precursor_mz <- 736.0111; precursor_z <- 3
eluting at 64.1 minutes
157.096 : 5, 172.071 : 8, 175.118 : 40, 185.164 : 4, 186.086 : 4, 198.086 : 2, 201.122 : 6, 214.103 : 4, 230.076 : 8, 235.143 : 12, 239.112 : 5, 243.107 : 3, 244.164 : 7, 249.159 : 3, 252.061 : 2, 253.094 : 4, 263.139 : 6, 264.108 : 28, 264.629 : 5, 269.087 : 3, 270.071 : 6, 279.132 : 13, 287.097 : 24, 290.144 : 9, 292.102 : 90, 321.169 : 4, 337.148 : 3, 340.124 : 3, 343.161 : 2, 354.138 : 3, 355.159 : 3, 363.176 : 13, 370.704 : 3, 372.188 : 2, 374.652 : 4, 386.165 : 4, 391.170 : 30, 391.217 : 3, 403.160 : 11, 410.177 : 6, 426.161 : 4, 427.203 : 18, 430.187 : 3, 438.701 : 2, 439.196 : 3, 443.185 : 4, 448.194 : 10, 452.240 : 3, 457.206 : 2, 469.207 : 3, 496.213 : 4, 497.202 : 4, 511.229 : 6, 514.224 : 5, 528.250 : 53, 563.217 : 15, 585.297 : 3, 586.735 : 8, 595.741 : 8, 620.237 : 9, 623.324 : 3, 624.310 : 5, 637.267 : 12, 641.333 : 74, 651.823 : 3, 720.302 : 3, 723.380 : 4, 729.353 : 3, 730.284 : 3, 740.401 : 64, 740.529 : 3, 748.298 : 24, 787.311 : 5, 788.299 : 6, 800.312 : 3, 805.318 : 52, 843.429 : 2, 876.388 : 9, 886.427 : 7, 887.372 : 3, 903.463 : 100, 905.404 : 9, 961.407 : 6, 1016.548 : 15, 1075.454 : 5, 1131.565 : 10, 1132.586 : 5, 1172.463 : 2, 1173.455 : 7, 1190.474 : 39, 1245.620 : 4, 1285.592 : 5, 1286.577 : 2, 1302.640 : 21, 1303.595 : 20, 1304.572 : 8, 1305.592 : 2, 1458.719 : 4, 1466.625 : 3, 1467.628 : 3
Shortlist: no peptide assigned
Observed mass: 2205.011 Da

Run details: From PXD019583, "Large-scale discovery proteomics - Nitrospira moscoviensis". The material is from Nitrospira moscoviensis. Conditions of this sample: run type: fraction series; strain: M-1; genome: NZ_CP011801.1; material: cells; medium: NOB mineral salts medium with nitrite; setting: membrane bioreactor, steady state; extract: soluble protein fraction, high pH reversed-phase fractionated; fraction: high pH fraction 3. The protease here was trypsin. Instrument used: Q Exactive.